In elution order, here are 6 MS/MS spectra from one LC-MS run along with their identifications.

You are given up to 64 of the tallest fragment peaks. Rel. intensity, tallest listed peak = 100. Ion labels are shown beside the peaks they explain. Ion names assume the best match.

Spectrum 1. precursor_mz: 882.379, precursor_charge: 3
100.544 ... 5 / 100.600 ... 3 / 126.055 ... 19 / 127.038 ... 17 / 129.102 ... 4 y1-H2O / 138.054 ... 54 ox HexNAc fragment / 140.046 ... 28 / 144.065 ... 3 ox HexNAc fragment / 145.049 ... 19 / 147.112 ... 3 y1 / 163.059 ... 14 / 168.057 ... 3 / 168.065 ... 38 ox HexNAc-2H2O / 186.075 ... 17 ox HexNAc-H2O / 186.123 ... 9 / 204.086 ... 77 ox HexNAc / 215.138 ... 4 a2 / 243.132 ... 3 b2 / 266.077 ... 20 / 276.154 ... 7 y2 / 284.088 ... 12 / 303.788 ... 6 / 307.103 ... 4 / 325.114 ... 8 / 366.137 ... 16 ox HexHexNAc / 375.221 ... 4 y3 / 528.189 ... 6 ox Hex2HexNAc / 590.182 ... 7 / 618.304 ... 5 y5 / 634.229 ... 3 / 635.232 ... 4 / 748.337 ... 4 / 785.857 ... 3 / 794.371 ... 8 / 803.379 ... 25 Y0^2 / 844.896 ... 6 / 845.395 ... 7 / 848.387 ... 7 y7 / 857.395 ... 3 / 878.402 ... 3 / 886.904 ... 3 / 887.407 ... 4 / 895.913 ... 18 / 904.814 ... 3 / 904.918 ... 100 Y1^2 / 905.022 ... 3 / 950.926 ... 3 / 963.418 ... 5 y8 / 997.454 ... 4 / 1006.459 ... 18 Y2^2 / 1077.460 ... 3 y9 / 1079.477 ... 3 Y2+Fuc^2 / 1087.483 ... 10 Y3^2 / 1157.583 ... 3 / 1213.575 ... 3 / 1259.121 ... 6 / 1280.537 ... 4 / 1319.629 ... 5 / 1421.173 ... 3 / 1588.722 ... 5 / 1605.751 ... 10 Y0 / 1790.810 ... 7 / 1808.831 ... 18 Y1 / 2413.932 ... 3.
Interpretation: ELASKNDTEQDVEK plus an N-glycan near 1038 Da; its composition is open, taking the precursor as the M+1 isotope peak (probable)

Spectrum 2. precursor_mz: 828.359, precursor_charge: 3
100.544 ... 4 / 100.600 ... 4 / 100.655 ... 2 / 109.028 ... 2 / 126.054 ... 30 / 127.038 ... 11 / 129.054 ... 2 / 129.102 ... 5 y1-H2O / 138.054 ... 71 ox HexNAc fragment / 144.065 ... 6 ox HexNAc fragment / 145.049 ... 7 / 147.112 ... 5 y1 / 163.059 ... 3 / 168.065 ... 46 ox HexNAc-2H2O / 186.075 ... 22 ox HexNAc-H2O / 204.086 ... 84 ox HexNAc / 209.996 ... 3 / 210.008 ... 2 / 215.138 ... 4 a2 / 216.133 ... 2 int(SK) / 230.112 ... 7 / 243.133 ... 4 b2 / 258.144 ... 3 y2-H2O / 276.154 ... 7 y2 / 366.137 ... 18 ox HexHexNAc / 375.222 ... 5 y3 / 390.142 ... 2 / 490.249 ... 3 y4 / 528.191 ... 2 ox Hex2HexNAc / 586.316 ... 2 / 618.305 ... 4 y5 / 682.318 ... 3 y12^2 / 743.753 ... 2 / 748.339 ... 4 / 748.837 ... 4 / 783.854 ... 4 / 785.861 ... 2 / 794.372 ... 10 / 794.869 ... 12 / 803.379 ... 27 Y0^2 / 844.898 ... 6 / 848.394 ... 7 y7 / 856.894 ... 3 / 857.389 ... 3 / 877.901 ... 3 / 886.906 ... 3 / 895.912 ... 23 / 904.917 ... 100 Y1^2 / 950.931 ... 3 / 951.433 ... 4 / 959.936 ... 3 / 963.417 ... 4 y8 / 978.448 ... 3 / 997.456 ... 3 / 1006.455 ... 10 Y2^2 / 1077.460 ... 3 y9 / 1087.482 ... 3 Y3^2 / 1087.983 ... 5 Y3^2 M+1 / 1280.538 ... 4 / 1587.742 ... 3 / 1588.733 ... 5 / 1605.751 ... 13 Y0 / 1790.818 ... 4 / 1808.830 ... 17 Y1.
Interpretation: ELASKNDTEQDVEK with an N-glycan of about 876 Da, composition not settled, taking the precursor as the M+1 isotope peak (probable)

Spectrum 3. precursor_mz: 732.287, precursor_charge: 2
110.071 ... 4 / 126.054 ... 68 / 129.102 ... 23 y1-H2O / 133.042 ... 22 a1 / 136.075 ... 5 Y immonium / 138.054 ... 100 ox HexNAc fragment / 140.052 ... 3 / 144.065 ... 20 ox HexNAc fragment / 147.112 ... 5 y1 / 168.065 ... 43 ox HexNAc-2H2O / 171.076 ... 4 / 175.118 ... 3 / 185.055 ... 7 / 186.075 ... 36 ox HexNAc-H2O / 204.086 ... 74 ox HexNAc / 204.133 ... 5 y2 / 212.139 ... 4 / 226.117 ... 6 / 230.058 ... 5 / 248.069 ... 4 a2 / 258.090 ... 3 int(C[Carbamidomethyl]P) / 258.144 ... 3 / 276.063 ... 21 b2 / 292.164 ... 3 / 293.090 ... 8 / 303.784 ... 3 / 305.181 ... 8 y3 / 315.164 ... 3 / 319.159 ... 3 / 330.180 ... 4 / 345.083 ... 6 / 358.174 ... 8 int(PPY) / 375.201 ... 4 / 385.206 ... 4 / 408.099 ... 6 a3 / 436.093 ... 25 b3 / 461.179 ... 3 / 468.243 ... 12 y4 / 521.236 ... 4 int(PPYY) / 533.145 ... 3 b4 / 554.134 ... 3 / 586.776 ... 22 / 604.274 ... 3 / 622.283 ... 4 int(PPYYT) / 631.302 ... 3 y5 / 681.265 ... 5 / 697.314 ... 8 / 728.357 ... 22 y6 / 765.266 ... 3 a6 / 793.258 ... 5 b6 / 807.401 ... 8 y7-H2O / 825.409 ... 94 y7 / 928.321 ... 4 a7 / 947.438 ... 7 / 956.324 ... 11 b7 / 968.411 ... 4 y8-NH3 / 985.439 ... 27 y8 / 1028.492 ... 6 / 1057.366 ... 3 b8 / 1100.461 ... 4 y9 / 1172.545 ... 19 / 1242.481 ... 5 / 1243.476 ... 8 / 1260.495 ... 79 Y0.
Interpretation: C[Carbamidomethyl]DC[Carbamidomethyl]PPYYT[Glycan:O-HexNAc1]GK (probable)
PTMs: carbamidomethylation on C1, carbamidomethylation on C3 and O-linked sugar of composition HexNAc1 on T8; Chemical formula: C62H90N14O23S2

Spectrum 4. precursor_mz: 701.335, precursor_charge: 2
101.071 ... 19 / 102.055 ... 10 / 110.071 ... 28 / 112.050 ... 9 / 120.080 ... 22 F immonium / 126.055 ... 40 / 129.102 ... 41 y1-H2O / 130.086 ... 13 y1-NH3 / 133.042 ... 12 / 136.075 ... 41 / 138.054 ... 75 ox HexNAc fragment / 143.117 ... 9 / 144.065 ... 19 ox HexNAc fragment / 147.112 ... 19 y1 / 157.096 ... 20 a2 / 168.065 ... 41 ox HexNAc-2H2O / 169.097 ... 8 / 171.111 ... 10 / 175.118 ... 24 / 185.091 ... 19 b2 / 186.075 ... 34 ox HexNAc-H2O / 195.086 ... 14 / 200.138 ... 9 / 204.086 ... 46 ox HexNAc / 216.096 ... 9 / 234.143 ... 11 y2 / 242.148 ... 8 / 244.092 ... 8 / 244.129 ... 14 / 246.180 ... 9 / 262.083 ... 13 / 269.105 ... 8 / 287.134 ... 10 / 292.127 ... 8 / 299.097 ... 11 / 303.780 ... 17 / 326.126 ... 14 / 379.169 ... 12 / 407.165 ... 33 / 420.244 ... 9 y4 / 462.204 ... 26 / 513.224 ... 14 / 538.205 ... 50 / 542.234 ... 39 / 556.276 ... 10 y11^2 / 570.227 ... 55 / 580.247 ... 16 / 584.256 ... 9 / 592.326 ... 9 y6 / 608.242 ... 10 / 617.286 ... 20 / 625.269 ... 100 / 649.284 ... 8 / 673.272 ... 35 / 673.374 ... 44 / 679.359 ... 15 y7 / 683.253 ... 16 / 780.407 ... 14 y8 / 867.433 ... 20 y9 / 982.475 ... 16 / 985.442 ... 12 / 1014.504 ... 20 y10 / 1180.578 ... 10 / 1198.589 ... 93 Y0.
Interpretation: SPFSTSTASVSK plus O-linked sugar of composition HexNAc1 (+203.079 Da), site not determined (probable)

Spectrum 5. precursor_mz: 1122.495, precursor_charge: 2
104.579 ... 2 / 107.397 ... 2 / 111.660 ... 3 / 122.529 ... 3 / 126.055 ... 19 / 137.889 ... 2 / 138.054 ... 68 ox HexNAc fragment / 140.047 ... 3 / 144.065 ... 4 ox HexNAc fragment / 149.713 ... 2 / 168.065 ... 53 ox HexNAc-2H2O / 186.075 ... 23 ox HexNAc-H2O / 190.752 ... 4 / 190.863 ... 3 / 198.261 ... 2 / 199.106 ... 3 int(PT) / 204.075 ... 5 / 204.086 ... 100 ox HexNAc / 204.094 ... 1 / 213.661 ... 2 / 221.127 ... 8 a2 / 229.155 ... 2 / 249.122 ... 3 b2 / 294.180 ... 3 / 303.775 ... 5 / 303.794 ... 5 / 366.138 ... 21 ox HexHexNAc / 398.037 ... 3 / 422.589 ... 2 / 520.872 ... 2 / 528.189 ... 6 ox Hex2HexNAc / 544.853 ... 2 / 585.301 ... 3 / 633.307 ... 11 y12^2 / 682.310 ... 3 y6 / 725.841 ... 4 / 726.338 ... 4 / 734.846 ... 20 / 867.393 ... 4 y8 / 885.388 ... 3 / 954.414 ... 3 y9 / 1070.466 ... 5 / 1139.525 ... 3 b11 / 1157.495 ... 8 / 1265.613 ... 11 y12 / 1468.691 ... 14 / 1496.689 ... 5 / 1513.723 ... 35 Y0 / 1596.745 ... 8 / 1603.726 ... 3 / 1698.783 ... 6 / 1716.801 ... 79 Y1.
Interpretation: TFPTLSGQGSYNN[Glycan:HexNAc2Hex2]K (probable)
PTMs: an N-glycan of composition HexNAc2Hex2 on N13; Chemical formula: C94H146N20O43

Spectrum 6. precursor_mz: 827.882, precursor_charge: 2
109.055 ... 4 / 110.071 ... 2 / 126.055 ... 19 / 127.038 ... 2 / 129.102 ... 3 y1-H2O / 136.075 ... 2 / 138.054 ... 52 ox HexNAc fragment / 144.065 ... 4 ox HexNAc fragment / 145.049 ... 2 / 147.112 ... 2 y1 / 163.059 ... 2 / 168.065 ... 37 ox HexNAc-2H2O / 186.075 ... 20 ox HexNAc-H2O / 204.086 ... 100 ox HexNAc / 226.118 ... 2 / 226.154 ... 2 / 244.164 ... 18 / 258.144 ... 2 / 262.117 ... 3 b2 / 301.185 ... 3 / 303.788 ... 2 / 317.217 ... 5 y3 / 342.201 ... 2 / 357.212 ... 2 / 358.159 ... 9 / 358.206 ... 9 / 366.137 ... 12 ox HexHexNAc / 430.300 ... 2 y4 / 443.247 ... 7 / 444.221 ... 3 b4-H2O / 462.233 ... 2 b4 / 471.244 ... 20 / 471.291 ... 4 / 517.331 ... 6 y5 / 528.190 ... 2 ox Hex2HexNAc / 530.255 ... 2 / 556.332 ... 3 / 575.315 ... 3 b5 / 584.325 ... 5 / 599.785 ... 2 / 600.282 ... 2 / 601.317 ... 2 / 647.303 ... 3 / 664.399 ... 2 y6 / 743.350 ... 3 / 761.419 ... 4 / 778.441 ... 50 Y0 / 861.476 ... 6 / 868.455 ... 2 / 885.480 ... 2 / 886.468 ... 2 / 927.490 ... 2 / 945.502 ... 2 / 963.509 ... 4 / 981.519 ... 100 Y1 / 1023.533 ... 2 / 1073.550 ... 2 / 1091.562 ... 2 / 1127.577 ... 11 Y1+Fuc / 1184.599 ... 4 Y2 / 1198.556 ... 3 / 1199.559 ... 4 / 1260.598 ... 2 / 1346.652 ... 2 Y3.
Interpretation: N[Glycan:HexNAc2Hex2Fuc1]FSILGK (probable)
PTMs: an N-glycan of composition HexNAc2Hex2Fuc1 on N1; Chemical formula: C70H115N11O34

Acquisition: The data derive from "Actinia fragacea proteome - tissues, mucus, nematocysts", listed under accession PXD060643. The sample derives from Actinia fragacea. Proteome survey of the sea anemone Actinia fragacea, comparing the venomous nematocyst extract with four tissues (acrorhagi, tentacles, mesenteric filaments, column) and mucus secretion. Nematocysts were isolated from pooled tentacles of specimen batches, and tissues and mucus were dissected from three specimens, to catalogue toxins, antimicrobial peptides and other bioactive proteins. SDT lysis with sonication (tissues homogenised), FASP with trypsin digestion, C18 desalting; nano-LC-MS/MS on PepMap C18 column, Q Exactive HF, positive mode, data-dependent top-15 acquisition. The sample: extract: SDT buffer protein extract, trypsin digest. Digestion protease: trypsin. Mass spectrometer Q Exactive HF, fragmentation HCD.